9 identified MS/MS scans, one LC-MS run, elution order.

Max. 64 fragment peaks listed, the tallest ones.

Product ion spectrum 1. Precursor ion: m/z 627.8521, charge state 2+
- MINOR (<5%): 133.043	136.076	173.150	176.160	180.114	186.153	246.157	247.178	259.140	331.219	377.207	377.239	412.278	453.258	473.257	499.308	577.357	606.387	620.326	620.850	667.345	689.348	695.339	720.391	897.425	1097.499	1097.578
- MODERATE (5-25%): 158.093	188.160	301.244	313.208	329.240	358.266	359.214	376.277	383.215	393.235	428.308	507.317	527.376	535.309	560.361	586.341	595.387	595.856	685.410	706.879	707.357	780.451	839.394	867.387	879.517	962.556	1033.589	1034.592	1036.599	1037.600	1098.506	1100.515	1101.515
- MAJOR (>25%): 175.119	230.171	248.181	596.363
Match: (+229.16)-FSAC(+57.02)PSK(+229.16), 90%
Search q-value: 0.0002
Peak annotations:
  376.277 y(1)
  560.361 y(3)
  720.391 y(4)
  377.239 b(1)
  535.309 b(3)
  695.339 b(4)
  358.266 y(1)-H2O
  507.317 a(3)
  667.345 a(4)
  133.043 immonium C(cam)
  230.171 intact tag

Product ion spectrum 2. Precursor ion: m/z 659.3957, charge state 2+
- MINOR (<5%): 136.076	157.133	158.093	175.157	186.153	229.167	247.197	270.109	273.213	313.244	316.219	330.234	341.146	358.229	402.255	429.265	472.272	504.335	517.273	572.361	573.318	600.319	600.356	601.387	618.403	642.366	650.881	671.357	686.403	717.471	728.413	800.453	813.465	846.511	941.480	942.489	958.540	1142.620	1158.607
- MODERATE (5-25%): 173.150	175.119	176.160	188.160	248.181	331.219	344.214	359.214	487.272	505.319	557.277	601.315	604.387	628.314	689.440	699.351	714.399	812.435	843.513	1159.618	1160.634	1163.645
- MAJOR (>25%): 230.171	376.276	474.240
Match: (+229.16)-NQELVEK(+229.16), 99%
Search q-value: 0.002
Peak annotations:
  376.276 y(1)
  505.319 y(2)
  604.387 y(3)
  717.471 y(4)
  846.511 y(5)
  344.214 b(1)
  472.272 b(2)
  601.315 b(3)
  714.399 b(4)
  813.465 b(5)
  316.219 a(1)
  573.318 a(3)
  686.403 a(4)
  650.881 p-NH3^2
  230.171 intact tag

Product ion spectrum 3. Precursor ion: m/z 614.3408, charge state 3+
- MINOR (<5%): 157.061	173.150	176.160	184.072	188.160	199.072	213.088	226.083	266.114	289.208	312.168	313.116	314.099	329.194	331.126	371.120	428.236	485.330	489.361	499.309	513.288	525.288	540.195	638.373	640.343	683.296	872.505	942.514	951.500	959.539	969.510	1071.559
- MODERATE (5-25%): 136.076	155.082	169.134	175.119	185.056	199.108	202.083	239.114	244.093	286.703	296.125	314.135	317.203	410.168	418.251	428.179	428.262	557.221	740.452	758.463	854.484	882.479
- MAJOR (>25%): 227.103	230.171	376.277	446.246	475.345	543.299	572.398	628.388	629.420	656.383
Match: (+229.16)-SEPIPESNEGPVK(+229.16), 99%
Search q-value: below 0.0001
Peak annotations:
  376.277 y(1)
  475.345 y(2)
  572.398 y(3)
  286.703 y(3)^2
  629.420 y(4)
  758.463 y(5)
  872.505 y(6)
  959.539 y(7)
  317.203 b(1)
  446.246 b(2)
  543.299 b(3)
  656.383 b(4)
  882.479 b(6)
  969.510 b(7)
  740.452 y(5)-H2O
  942.514 y(7)-NH3
  1071.559 y(8)-NH3
  428.236 b(2)-H2O
  525.288 b(3)-H2O
  638.373 b(4)-H2O
  951.500 b(7)-H2O
  289.208 a(1)
  418.251 a(2)
  628.388 a(4)
  854.484 a(6)
  155.082 int GP
  184.072 int SN-H2O
  199.108 int EP-CO
  202.083 int SN
  226.083 int NE-H2O
  227.103 int EP
  244.093 int NE
  296.125 int PES-H2O
  313.116 int ESN-H2O
  314.135 int PES
  331.126 int ESN
  428.179 int PESN
  557.221 int PESNE
  230.171 intact tag

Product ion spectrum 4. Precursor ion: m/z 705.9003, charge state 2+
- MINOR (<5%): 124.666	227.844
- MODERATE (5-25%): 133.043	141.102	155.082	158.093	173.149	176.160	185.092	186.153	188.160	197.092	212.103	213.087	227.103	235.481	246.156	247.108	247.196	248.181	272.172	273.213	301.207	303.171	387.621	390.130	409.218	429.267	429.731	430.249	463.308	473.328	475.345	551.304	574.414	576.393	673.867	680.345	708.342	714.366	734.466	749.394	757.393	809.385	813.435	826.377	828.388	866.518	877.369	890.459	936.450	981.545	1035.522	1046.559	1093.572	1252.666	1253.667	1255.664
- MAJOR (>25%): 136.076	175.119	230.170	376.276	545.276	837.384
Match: (+229.16)-AEDYEVVK(+229.16), 99%
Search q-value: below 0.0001
Peak annotations:
  376.276 y(1)
  475.345 y(2)
  574.414 y(3)
  866.518 y(5)
  981.545 y(6)
  301.207 b(1)
  430.249 b(2)
  545.276 b(3)
  708.342 b(4)
  837.384 b(5)
  936.450 b(6)
  1035.522 b(7)
  1093.572 y(7)-NH3
  273.213 a(1)
  680.345 a(4)
  809.385 a(5)
  136.076 immonium Y
  230.170 intact tag

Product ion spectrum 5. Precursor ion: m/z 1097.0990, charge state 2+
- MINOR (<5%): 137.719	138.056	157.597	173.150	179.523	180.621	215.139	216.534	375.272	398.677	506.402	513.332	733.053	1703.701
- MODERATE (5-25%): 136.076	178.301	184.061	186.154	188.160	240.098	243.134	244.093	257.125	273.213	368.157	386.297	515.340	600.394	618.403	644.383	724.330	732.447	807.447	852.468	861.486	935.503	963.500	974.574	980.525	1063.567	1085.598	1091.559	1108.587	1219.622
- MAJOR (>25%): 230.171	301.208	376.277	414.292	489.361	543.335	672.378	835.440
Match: (+229.16)-ALEEYQQQLENELK(+229.16), 99%
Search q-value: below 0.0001
Peak annotations:
  376.277 y(1)
  489.361 y(2)
  618.403 y(3)
  732.447 y(4)
  861.486 y(5)
  974.574 y(6)
  301.208 b(1)
  414.292 b(2)
  543.335 b(3)
  672.378 b(4)
  835.440 b(5)
  963.500 b(6)
  1091.559 b(7)
  1219.622 b(8)
  600.394 y(3)-H2O
  1085.598 y(7)-NH3
  273.213 a(1)
  386.297 a(2)
  515.340 a(3)
  644.383 a(4)
  807.447 a(5)
  935.503 a(6)
  1063.567 a(7)
  215.139 int LE-CO
  243.134 int LE
  244.093 int EN
  257.125 int QQ
  136.076 immonium Y
  230.171 intact tag

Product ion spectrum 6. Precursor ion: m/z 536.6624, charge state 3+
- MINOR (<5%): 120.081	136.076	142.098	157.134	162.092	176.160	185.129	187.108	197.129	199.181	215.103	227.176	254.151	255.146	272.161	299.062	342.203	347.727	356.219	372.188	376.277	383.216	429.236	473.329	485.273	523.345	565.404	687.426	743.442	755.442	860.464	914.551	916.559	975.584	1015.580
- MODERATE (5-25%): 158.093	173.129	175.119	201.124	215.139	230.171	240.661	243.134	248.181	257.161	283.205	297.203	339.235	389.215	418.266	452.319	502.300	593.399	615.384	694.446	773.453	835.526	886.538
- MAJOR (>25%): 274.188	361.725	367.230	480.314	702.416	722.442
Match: (+229.16)-HILELASILDVR, 99%
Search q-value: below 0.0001
Peak annotations:
  175.119 y(1)
  274.188 y(2)
  389.215 y(3)
  502.300 y(4)
  615.384 y(5)
  702.416 y(6)
  773.453 y(7)
  886.538 y(8)
  1015.580 y(9)
  367.230 b(1)
  480.314 b(2)
  240.661 b(2)^2
  593.399 b(3)
  297.203 b(3)^2
  722.442 b(4)
  361.725 b(4)^2
  835.526 b(5)
  418.266 b(5)^2
  158.093 y(1)-NH3
  257.161 y(2)-NH3
  372.188 y(3)-NH3
  485.273 y(4)-NH3
  755.442 y(7)-H2O
  975.584 b(7)-H2O
  339.235 a(1)
  452.319 a(2)
  565.404 a(3)
  694.446 a(4)
  157.134 int LA-CO
  173.129 int SI-CO
  185.129 int LA
  187.108 int DV-CO
  199.181 int IL-CO
  201.124 int SI
  215.103 int DV
  215.139 int LE-CO
  227.176 int IL
  243.134 int LE
  254.151 int LAS-H2O
  272.161 int LAS
  342.203 int ILD
  356.219 int ILE
  429.236 int SILD
  230.171 intact tag

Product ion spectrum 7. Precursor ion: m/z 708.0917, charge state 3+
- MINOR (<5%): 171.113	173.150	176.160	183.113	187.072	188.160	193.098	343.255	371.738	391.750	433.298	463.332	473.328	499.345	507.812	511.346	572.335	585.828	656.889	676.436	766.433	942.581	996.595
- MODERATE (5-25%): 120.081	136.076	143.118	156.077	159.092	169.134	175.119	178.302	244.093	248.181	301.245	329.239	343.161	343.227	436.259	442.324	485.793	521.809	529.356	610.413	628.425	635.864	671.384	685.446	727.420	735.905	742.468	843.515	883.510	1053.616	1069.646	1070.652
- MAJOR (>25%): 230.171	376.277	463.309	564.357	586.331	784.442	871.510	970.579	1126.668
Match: (+229.16)-VLSVGGEVVGIVGYTSK(+229.16), 99%
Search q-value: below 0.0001
Peak annotations:
  376.277 y(1)
  463.309 y(2)
  564.357 y(3)
  727.420 y(4)
  784.442 y(5)
  883.510 y(6)
  996.595 y(7)
  1053.616 y(8)
  329.239 b(1)
  442.324 b(2)
  529.356 b(3)
  628.425 b(4)
  685.446 b(5)
  742.468 b(6)
  871.510 b(7)
  970.579 b(8)
  1069.646 b(9)
  1126.668 b(10)
  766.433 y(5)-H2O
  511.346 b(3)-H2O
  610.413 b(4)-H2O
  301.245 a(1)
  843.515 a(7)
  942.581 a(8)
  143.118 int GI-CO
  171.113 int GI
  187.072 int GE
  244.093 int GGE
  343.161 int VGGE
  136.076 immonium Y
  230.171 intact tag
  1070.652 b(9) 13C

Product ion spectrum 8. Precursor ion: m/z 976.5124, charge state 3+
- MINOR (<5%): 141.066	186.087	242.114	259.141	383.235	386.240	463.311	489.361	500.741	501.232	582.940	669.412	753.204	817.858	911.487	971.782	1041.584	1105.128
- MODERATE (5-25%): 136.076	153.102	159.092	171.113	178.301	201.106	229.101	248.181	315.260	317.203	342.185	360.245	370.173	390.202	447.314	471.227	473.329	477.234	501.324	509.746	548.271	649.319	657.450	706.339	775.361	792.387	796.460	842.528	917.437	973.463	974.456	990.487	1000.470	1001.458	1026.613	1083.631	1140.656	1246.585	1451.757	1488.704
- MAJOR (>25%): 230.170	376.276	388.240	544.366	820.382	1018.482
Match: (+229.16)-C(+57.02)SATGNPTPMLEWIGGPSGQLPAK(+229.16), 99%
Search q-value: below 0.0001
Peak annotations:
  376.276 y(1)
  447.314 y(2)
  544.366 y(3)
  657.450 y(4)
  842.528 y(6)
  1026.613 y(8)
  1083.631 y(9)
  1140.656 y(10)
  390.202 b(1)
  477.234 b(2)
  548.271 b(3)
  649.319 b(4)
  706.339 b(5)
  820.382 b(6)
  917.437 b(7)
  1018.482 b(8)
  1246.585 b(10)
  1488.704 b(12)
  1000.470 b(8)-H2O
  1001.458 b(8)-NH3
  792.387 a(6)
  990.487 a(8)
  171.113 int IG
  186.087 int GQ
  201.106 int PM-CO
  229.101 int PM
  242.114 int GPS
  342.185 int PML
  370.173 int TGNP
  471.227 int PMLE
  159.092 immonium W
  230.170 intact tag

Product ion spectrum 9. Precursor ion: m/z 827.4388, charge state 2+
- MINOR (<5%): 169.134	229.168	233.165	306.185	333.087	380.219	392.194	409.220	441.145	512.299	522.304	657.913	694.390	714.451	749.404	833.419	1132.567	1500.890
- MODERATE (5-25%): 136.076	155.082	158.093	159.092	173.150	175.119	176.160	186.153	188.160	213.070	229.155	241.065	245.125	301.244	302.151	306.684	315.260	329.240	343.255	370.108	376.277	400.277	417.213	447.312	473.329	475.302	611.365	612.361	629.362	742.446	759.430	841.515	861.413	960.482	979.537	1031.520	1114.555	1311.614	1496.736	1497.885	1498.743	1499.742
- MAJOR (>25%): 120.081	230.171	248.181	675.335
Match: (+229.16)-LGC(+57.02)DWVATIFSR, 99%
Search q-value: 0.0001
Peak annotations:
  175.119 y(1)
  409.220 y(3)
  522.304 y(4)
  694.390 y(6)
  979.537 y(8)
  1311.614 y(11)
  343.255 b(1)
  400.277 b(2)
  675.335 b(4)
  861.413 b(5)
  960.482 b(6)
  1031.520 b(7)
  1132.567 b(8)
  158.093 y(1)-NH3
  245.125 y(2)-NH3
  392.194 y(3)-NH3
  1114.555 b(8)-H2O
  315.260 a(1)
  833.419 a(5)
  333.087 int GC(+57.02)D
  120.081 immonium F
  159.092 immonium W
  230.171 intact tag

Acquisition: The sample originates from Mus musculus. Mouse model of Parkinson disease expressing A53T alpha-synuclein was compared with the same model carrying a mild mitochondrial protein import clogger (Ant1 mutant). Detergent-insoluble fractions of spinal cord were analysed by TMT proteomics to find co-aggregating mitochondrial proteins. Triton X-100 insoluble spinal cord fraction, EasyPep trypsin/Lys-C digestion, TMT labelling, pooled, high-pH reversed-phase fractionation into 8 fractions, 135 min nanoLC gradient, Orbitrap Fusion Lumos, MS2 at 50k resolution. Sample conditions: material: spinal cord, Triton X-100 insoluble fraction; extract: 0.5% Triton X-100 insoluble fraction. Digested with trypsin. Spectra were acquired on Orbitrap Fusion Lumos.